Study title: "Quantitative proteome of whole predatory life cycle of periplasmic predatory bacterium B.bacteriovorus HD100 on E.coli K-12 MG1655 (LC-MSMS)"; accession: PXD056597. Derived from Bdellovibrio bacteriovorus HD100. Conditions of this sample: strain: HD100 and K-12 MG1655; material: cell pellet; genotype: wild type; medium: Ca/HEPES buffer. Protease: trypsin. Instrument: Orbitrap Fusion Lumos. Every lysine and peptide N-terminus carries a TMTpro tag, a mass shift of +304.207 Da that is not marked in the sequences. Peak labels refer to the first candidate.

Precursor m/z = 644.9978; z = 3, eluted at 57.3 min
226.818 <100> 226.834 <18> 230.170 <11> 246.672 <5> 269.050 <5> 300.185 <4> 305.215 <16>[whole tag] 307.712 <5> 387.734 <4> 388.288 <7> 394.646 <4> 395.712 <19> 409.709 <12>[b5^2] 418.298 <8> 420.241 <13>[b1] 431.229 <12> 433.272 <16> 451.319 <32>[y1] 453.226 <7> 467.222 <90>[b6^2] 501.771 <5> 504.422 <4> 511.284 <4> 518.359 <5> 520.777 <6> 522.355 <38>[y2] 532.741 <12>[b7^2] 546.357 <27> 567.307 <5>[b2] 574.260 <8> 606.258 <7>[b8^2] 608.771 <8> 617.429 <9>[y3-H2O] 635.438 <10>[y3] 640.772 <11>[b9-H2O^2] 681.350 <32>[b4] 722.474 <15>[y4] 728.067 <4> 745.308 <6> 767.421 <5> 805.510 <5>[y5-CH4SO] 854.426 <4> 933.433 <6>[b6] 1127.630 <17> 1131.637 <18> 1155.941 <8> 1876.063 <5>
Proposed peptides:
1. DFGGHDMM(ox)SLAK [good]
Calculated mass: 1931.9730 Da | Error: -0.8 ppm | Explained intensity: 47% | Backbone bonds with an ion: 10 of 11 | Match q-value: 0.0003 | Protein match: Pyruvate dehydrogenase E1 component (ace, Q6MQR6) | Position in protein: 319-330 | Precursor neutral mass: 1931.972 Da